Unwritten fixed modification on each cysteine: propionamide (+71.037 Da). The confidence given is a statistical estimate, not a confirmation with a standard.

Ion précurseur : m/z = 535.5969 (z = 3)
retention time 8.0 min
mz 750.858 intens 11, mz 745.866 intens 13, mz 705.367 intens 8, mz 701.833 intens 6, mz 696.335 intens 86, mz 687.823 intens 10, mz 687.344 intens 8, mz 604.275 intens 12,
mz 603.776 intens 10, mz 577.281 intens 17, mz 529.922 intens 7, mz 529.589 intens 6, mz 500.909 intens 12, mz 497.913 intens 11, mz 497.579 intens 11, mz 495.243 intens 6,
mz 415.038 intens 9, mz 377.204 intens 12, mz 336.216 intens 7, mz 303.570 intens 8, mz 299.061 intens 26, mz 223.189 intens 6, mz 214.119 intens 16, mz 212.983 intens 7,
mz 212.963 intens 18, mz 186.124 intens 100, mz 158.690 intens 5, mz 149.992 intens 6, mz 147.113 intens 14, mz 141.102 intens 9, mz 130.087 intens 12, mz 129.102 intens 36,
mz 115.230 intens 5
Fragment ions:
- y1, 147.113
- y3, 377.204
- y5, 577.281
- y6, 705.367
- y10++, 603.776
- y12++, 696.335
- y13++, 745.866
- y13+++, 497.579
- b2, 214.119
- y1-H2O, 129.102
- y1-NH3, 130.087
- y12-H2O++, 687.344
- y12-NH3++, 687.823
- a2, 186.124
- parent-H2O+++, 529.589
- parent-NH3+++, 529.922
- y13+++ iso1, 497.913
- y10++ iso1, 604.275
Possible peptides:
#1 NVGKEENEKAETEK (confident)
Mods: none; Molecular formula: C65H109N19O28; Calculated mass: 1603.7689 Da; Intensity explained: 73%; Bonds covered: 7 of 13; Protein: SPINK5 protein (SPINK5, A6QQG1); Protein's organism: Bos taurus

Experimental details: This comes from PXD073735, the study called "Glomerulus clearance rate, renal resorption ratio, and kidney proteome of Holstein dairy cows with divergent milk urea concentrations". The sample was prepared from Bos taurus. Experimental condition: strain: German Holstein; material: kidney cortex and medulla; medium: total mixed ration, 15% crude protein. The peptides result from digestion with trypsin. Acquisition was done on Q Exactive HF.